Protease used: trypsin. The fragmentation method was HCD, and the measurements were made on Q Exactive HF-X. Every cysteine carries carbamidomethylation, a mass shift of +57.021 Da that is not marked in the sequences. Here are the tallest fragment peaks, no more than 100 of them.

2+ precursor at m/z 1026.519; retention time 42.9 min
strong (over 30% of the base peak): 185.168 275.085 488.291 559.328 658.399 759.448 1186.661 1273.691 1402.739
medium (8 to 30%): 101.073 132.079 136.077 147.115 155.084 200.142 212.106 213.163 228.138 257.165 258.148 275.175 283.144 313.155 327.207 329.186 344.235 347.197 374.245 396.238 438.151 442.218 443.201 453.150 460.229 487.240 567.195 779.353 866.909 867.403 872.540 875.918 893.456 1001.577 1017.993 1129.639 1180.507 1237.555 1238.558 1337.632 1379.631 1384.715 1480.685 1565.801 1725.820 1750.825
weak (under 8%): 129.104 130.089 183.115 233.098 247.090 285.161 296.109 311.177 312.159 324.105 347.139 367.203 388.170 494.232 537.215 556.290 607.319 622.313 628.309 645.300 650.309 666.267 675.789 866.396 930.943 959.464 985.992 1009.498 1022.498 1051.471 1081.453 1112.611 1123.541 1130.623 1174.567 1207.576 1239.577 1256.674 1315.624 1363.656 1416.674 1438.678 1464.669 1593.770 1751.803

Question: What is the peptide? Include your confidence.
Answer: VINCYESGQELTVANVQK, 0.99

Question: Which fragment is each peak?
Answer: 101.073 immonium Q, 129.104 y1-H2O, 130.089 y1-NH3, 136.077 immonium Y, 147.115 y1, 185.168 a2, 200.142 int IN-CO, 213.163 b2, 228.138 int IN, 247.090 int NC-CO, 257.165 y2-H2O, 258.148 y2-NH3, 275.085 int NC, 275.175 y2, 285.161 int VAN, 296.109 int CY-CO, 324.105 int CY, 327.207 b3, 374.245 y3, 388.170 int INC, 438.151 int NCY, 453.150 int CYE, 487.240 b4, 488.291 y4, 559.328 y5, 567.195 int NCYE, 622.313 a5, 650.309 b5, 658.399 y6, 759.448 y7, 779.353 b6, 872.540 y8, 1001.577 y9, 1051.471 b9, 1112.611 y10-NH3, 1129.639 y10, 1180.507 b10, 1186.661 y11, 1256.674 y12-NH3, 1273.691 y12, 1402.739 y13, 1565.801 y14